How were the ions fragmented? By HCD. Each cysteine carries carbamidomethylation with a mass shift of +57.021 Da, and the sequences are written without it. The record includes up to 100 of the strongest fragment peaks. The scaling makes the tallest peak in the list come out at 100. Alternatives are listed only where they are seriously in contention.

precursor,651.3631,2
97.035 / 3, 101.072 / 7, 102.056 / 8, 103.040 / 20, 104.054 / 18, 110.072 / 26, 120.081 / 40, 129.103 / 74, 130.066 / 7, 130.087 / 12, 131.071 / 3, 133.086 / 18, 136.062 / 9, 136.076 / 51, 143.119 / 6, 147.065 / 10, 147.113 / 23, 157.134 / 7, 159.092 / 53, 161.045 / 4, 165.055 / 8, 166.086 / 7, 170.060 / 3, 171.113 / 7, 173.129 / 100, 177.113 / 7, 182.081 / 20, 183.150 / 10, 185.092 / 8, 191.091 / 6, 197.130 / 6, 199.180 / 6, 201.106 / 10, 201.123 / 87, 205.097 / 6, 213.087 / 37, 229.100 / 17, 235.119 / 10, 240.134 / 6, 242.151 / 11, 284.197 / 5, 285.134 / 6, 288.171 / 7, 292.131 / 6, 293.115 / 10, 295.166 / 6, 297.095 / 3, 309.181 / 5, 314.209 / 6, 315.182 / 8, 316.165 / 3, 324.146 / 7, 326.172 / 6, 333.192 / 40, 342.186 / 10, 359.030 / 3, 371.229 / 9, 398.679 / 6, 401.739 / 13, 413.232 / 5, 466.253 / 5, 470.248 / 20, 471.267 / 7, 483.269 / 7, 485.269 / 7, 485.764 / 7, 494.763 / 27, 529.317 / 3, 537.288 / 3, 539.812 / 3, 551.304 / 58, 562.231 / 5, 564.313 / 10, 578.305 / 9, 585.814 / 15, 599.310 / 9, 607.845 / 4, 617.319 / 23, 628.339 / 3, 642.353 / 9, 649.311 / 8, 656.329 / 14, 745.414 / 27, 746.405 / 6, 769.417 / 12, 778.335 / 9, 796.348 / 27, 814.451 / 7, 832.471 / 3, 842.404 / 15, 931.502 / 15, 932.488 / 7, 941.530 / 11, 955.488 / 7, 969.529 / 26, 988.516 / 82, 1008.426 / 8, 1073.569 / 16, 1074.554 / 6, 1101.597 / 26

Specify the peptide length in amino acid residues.
10 residues long.

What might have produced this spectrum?
SLIGWKFHWK
Confidence: 99%

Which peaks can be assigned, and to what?
110.072 = imm. H, 120.081 = imm. F, 129.103 = y1-H2O, 130.087 = y1-NH3, 143.119 = int. IG-CO, 147.113 = y1, 159.092 = imm. W, 171.113 = int. IG, 173.129 = a2, 201.123 = b2, 284.197 = int. LIG, 285.134 = int. FH, 314.209 = b3, 315.182 = y2-H2O, 316.165 = y2-NH3, 324.146 = int. HW, 333.192 = y2, 371.229 = b4, 413.232 = int. KFH, 466.253 = y6++, 470.248 = y3, 485.269 = b8++, 494.763 = y7++, 551.304 = y8++, 578.305 = b9++, 599.310 = y4-H2O, 607.845 = y9++, 617.319 = y4, 642.353 = prec-H2O++, 745.414 = y5, 832.471 = b7, 931.502 = y6, 941.530 = a8, 969.529 = b8, 988.516 = y7, 1101.597 = y8

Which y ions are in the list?
y1, y2, y3, y4, y5, y6, y7, y8 and y9.

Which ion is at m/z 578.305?
The annotation at m/z 578.305 is b9++, which stands for the first 9 residues (SLIGWKFHW), charge 2+.

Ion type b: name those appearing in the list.
b2, b3, b4, b7, b8 and b9.